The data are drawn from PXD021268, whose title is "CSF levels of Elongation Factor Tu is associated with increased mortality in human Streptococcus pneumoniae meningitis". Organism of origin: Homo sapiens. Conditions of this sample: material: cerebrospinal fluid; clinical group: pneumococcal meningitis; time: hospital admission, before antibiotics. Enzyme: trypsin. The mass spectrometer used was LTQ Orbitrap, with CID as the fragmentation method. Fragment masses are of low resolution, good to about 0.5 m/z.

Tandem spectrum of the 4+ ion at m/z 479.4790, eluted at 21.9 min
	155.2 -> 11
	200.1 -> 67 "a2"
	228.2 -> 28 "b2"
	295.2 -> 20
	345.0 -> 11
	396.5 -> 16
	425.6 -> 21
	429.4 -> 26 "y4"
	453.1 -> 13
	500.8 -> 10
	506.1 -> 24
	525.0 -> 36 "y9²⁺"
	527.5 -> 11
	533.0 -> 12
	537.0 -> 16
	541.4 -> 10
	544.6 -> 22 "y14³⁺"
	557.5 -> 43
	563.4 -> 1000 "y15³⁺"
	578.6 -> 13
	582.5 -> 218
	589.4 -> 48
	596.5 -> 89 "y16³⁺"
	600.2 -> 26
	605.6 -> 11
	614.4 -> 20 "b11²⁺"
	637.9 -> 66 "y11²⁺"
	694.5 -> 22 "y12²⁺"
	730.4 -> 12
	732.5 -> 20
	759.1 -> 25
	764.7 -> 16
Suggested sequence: (cam)-AVGDKLPEC(cam)EAVC(cam)GKPK
Reliability: moderate
Could also be: AVGD(cam)KLPEC(cam)EAVC(cam)GKPK (very low); AVGDK(cam)LPEC(cam)EAVC(cam)GKPK (very low)
The peaks do not settle the modification site.